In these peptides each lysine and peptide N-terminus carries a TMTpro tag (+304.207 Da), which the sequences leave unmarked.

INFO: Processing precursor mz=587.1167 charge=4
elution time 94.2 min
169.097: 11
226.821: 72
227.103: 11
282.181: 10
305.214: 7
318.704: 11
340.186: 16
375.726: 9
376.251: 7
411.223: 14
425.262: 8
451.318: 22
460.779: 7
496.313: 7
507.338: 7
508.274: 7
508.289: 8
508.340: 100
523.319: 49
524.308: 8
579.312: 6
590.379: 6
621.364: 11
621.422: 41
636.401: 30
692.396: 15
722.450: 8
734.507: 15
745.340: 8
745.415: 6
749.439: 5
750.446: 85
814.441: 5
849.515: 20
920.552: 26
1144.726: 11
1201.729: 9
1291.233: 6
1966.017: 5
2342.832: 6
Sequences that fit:
* AFINVAPALPELAILGK | confident, 99%
Precursor mass error: -0.1 ppm
Bond coverage: 11 of 16
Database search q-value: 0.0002
Protein: arsenite-transporting ATPase (Bd3763, Q6MH02)
Position in protein: 118-134
Species: Bdellovibrio bacteriovorus
Measured neutral mass: 2344.438 Da
Order not fixed by the main ion series: P7-L9, P10-A13
Interpreted peaks:
169.097: 11 "internal AP"
226.821: 72 "?"
227.103: 11 "internal PE"
282.181: 10 "internal PAL"
305.214: 7 "tag ion"
318.704: 11 "?"
340.186: 16 "internal LPE"
375.726: 9 "?"
376.251: 7 "b1"
411.223: 14 "internal ALPE"
425.262: 8 "?"
451.318: 22 "y1"
460.779: 7 "?"
496.313: 7 "?"
507.338: 7 "?"
508.274: 7 "internal PALPE"
508.289: 8 "?"
508.340: 100 "y2"
523.319: 49 "b2"
524.308: 8 "internal PELAI"
579.312: 6 "?"
590.379: 6 "?"
621.364: 11 "internal PALPEL"
621.422: 41 "y3"
636.401: 30 "b3"
692.396: 15 "?"
722.450: 8 "a4"
734.507: 15 "y4"
745.340: 8 "?"
745.415: 6 "?"
749.439: 5 "?"
750.446: 85 "b4"
814.441: 5 "?"
849.515: 20 "b5"
920.552: 26 "b6"
1144.726: 11 "y8"
1201.729: 9 "b9"
1291.233: 6 "?"
1966.017: 5 "?"
2342.832: 6 "?"

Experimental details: Sample source (organism): Bdellovibrio bacteriovorus HD100. For digestion, trypsin was used. What were the spectra measured on? Orbitrap Fusion Lumos.